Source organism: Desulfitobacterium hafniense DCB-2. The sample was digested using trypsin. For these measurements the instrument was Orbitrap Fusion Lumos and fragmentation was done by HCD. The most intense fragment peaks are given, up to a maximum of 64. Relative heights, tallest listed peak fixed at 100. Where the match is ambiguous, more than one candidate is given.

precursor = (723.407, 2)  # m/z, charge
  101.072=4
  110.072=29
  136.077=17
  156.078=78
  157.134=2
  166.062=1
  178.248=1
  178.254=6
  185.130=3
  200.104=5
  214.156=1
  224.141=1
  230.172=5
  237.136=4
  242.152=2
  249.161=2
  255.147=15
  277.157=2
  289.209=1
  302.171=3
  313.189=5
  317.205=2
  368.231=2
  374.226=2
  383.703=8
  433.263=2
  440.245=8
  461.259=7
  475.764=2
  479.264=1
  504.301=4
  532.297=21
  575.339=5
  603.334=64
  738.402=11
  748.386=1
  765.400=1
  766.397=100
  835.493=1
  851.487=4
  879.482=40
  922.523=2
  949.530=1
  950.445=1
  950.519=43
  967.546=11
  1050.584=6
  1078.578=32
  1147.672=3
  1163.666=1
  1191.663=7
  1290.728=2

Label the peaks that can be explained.
y1+ +H: 156.078
y2+ +V: 255.147
y3+ +L: 368.231
b1+ +(tmt)-S: 317.205
b2+ +G: 374.226
b3+ +S: 461.259
b4+ +A: 532.297
b5+ +A: 603.334
b6+ +Y: 766.397
b7+ +L: 879.482
b8+ +A: 950.519
b9+ +Q: 1078.578
b10+ +L: 1191.663
b11+ +V: 1290.728
y2-H2O+: 237.136
y4-NH3+: 479.264
b6-H2O+: 748.386
a1+: 289.209
a3+: 433.263
a4+: 504.301
a5+: 575.339
a6+: 738.402
a7+: 851.487
a8+: 922.523
a9+: 1050.584
a10+: 1163.666
internal-LA-CO: 157.134
internal-LA: 185.130
internal-AQ: 200.104
internal-QL-CO: 214.156
internal-QL: 242.152
internal-YL-CO: 249.161
internal-YL: 277.157
internal-LAQ: 313.189
immonium Q: 101.072
immonium H: 110.072
immonium Y: 136.077
intact tag: 230.172

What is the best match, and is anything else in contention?
(tmt)-SGSAAYLAQLVH (confidence 0.99)